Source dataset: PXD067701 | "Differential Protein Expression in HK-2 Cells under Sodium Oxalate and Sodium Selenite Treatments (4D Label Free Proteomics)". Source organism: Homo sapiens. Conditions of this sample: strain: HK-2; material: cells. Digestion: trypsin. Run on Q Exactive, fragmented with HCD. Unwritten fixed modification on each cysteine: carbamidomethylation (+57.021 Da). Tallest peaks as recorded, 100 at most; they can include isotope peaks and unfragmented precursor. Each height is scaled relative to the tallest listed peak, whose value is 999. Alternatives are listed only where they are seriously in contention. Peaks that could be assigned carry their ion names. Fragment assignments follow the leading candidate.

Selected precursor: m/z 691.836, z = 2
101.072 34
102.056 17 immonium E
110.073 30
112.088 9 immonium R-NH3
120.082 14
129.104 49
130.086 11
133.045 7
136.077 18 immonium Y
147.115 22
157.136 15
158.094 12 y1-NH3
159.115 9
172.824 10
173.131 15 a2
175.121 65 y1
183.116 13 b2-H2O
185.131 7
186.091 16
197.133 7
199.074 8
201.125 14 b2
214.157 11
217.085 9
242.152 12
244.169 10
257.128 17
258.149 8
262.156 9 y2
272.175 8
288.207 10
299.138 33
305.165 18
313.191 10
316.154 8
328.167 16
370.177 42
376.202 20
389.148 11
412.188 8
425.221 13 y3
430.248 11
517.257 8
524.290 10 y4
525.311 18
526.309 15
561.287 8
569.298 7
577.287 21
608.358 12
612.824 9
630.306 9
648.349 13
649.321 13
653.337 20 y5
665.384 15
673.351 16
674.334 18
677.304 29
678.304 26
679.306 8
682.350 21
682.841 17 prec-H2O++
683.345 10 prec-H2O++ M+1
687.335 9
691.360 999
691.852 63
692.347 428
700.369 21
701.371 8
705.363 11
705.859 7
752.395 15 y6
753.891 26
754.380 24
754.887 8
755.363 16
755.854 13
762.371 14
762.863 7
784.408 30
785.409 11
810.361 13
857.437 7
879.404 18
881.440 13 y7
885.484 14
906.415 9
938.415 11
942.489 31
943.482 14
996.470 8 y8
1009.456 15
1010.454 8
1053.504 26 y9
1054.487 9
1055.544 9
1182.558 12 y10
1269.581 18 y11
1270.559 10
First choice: ISEGDEVEVYSR 99%
Modified residues: none | Chemical formula: C58H91N15O24 | Explained intensity: 11% | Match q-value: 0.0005 | Species: Homo sapiens | Measured neutral mass: 1381.657 Da | Termini: one end was not made by the enzyme